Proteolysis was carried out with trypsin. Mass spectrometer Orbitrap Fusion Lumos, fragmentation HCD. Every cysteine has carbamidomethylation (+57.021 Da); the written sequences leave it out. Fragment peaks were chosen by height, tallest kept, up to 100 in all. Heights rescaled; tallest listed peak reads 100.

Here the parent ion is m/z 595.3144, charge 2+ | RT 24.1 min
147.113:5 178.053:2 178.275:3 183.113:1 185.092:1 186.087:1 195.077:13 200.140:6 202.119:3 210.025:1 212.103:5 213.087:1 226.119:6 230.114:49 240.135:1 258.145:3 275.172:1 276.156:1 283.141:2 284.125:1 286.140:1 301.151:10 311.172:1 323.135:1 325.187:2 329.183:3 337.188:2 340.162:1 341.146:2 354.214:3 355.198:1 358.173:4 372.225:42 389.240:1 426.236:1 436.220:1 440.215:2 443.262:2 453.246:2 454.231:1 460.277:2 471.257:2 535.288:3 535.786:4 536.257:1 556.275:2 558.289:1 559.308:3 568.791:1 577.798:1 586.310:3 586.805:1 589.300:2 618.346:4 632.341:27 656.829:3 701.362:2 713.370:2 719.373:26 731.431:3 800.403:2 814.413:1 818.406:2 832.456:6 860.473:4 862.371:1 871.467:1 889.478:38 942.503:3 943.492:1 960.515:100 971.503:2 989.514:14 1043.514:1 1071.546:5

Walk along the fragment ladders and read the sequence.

At charge 2+, a precursor m/z of 595.3144 gives a neutral mass of 1188.614 Da.

y ions, from the C-terminus, starting at water plus a proton (19.018):
y1 147.113: +128.095 = K
y2 275.172: +128.059 = Q
y3 372.225: +97.053 = P
y4 535.288: +163.063 = Y
y5 632.341: +97.053 = P
y6 719.373: +87.032 = S
y7 832.456: +113.083 = L/I
y8 889.478: +57.022 = G
y9 960.515: +71.037 = A
Delta (MH+ - last y): 229.11 = a gap that may be Q + T (this step gives no order)

Reading the b ions from the N-terminus, with a proton (1.007) as the start:
b2 230.114: +229.107 = a gap that may be Q + T (this step gives no order)
b3 301.151: +71.037 = A
b4 358.173: +57.022 = G
b5 471.257: +113.084 = L/I
b6 558.289: +87.032 = S
b8 818.406: +260.117 = a gap that may be L/I + M(+15.99), or P + Y (this step gives no order)
b10 1043.514: +225.108 = a gap that may be P + Q (this step gives no order)
Subtract the last b ion from the whole peptide (MH+, less water): 128.10 = K

So far the sequence reads [gap 229.107]AGLSPYPQK, with masses in place of the unread parts. I and L are not distinguished.

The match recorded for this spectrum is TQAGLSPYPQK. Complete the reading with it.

229.107: TQ, 229.106 by calculation
The peptide's calculated mass is 1188.614 Da.

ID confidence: secure, 99%
Annotation: y(1) (147.11); internal SP (185.09); a(2) (202.12); b(2)-H2O (212.10); b(2)-NH3 (213.09); internal PQ (226.12); b(2) (230.11); y(2)-NH3 (258.15); y(2) (275.17); b(3)-H2O (283.14); b(3)-NH3 (284.13); b(3) (301.15); internal AGLS (329.18); b(4)-H2O (340.16); b(4)-NH3 (341.15); y(3)-H2O (354.21); y(3)-NH3 (355.20); b(4) (358.17); y(3) (372.23); a(5) (443.26); b(5)-H2O (453.25); b(5)-NH3 (454.23); b(5) (471.26); y(4) (535.29); y(10)-H2O^2 (535.79); b(6) (558.29); precursor-H2O^2 (586.31); precursor-NH3^2 (586.81); y(5) (632.34); y(6)-H2O (701.36); y(6) (719.37); b(8) (818.41); y(7) (832.46); y(8)-H2O (871.47); y(8) (889.48); y(9)-H2O (942.50); y(9)-NH3 (943.49); y(9) (960.52); b(10) (1043.51); y(10)-NH3 (1071.55)